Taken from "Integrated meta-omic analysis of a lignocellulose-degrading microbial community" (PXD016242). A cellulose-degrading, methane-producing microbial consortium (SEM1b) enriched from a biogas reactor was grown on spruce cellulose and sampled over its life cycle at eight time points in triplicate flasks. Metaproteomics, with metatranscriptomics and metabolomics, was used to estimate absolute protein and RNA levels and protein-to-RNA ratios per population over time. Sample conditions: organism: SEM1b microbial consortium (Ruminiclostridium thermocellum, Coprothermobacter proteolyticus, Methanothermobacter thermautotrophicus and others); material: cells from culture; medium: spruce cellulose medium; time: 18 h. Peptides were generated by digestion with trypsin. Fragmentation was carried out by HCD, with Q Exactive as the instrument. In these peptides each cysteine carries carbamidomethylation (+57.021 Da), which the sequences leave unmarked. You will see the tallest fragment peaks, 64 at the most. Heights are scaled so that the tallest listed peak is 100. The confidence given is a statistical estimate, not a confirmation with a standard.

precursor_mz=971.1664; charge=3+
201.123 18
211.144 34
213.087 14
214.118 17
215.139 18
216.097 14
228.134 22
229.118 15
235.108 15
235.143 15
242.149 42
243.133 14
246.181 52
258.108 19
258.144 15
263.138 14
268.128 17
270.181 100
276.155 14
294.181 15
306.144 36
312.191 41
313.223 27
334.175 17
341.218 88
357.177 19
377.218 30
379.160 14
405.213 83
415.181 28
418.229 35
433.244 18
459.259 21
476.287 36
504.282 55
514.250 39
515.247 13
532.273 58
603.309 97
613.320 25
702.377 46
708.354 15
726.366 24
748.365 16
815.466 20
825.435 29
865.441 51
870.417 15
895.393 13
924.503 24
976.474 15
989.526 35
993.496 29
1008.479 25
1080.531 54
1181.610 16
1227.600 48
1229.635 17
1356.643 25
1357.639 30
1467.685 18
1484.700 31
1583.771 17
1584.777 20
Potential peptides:
1. VVAAYPITPSTEVVQEFSQYVANGDVK	near certain
Monoisotopic mass: 2910.4651 Da; Error: +4.2 ppm; Backbone bonds with an ion: 17 of 26; From protein: Pyruvate synthase subunit PorA (Pyruvate oxidoreductasealpha chain) (POR) (Pyruvic-ferredoxin oxidoreductase subunit alpha) (COPRO5265_1197, B5Y9Q8); Position in protein: 22-48; Order not fixed by the main ion series: V1-A3, P6-T8, P9-E12, G24-D25, V26-K27
Assigned peaks: 246.181 = y2, 418.229 = y4, 532.273 = y5, 603.309 = y6, 702.377 = y7, 865.441 = y8, 993.496 = y9, 1080.531 = y10, 1227.600 = y11, 1356.643 = y12, 1484.700 = y13, 1583.771 = y14, 270.181 = b3, 341.218 = b4, 504.282 = b5, 815.466 = b8, 1229.635 = b12, 515.247 = y5-NH3, 976.474 = y9-NH3, 1467.685 = y13-NH3, 313.223 = a4, 476.287 = a5, 201.123 = EV-CO internal, 211.144 = PI internal, 215.139 = IT internal, 216.097 = SQ internal, 228.134 = VQ internal, 229.118 = EV internal, 235.108 = AY internal, 235.143 = YV-CO internal, 242.149 = VAA internal, 258.108 = QE internal, 263.138 = YV internal, 294.181 = PIT-H2O internal, 306.144 = AAY internal, 312.191 = PIT internal, 334.175 = YVA internal, 357.177 = VQE internal, 379.160 = SQY internal, 405.213 = VAAY internal, 415.181 = PSTE internal, 514.250 = PSTEV internal, 613.320 = PSTEVV internal, 1357.639 = y12 isotope, 1584.777 = y14 isotope